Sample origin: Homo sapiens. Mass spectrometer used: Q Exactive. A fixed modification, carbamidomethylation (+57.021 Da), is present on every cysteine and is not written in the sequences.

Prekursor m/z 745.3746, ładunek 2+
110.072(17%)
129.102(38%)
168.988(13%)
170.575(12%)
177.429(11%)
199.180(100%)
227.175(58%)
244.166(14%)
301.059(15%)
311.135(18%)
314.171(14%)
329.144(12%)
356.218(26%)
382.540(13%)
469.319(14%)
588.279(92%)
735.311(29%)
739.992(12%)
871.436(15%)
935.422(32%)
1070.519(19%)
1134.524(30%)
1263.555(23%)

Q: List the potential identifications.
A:
1. LLEAQSLM(ox)PCSPK - 0.99

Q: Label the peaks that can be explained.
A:
- 244.166: y2
- 588.279: y5
- 735.311: y6
- 935.422: y8
- 1134.524: y10
- 1263.555: y11
- 227.175: b2
- 356.218: b3
- 129.102: y1-18
- 314.171: y3-17
- 871.436: y8-64
- 1070.519: y10-64
- 199.180: a2
- 311.135: internal EAQ-18
- 329.144: internal EAQ

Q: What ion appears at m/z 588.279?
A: Assignment for m/z 588.279: y5, i.e. the last 5 residues (PCSPK), charge 1+.